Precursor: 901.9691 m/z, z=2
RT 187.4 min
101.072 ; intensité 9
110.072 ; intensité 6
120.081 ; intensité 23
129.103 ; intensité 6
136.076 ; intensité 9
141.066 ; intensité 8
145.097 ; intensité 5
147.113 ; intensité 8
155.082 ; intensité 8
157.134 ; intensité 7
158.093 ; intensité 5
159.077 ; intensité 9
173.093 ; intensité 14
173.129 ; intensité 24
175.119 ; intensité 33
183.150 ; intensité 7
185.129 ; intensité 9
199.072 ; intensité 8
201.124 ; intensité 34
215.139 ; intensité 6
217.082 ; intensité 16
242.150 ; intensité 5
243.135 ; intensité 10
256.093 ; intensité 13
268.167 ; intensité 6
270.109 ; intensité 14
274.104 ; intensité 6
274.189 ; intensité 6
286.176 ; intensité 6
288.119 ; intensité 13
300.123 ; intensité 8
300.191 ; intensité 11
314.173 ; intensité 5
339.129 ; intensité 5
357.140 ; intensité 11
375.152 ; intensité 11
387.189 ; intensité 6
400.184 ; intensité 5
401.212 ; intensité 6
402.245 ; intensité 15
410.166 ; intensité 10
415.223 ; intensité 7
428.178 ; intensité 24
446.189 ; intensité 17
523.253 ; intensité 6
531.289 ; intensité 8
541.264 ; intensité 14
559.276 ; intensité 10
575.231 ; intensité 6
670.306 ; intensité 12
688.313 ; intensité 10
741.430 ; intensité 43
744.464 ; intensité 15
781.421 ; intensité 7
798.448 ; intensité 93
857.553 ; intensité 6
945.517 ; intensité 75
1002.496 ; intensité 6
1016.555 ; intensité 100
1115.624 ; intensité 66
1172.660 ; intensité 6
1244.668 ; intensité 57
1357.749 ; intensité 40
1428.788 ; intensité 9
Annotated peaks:
ion	m/z
immonium Q	101.072
immonium F	120.081
b2-H2O	141.066
internal TA-CO	145.097
internal GP	155.082
internal AL-CO	157.134
y1-NH3	158.093
b2	159.077
internal TA	173.093
y1	175.119
internal AL	185.129
internal TD-H2O	199.072
internal LE-CO	215.139
internal TD	217.082
internal LE	243.135
b3-H2O	256.093
internal GPL	268.167
internal DTA-H2O	270.109
b3	274.104
y2	274.189
internal TAL	286.176
internal DTA	288.119
internal ALE	314.173
b4-H2O	357.140
b4	375.152
y3	402.245
internal TALE	415.223
b5-H2O	428.178
b5	446.189
y4	531.289
b6-H2O	541.264
b6	559.276
b7-H2O	670.306
b7	688.313
y6	741.430
y7-NH3	781.421
y7	798.448
y8	945.517
y9	1016.555
y10	1115.624
y11	1244.668
y12	1357.749
y13	1428.788
Plausible peptides:
  GTDTALEVAFGPLEQVR, probability 99%
Modifications: none; Monoisotopic mass: 1801.9210 Da; Matched intensity: 82%; Bonds covered: 14 of 16; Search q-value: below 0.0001; Residues the ladder does not order: G1-T2, P12-L13

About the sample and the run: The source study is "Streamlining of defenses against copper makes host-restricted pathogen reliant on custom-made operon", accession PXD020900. The sample was sourced from Bordetella bronchiseptica. Experimental condition: material: cells; medium: Stainer-Scholte medium. Protease for the digest: trypsin. MS/MS acquired on Q Exactive.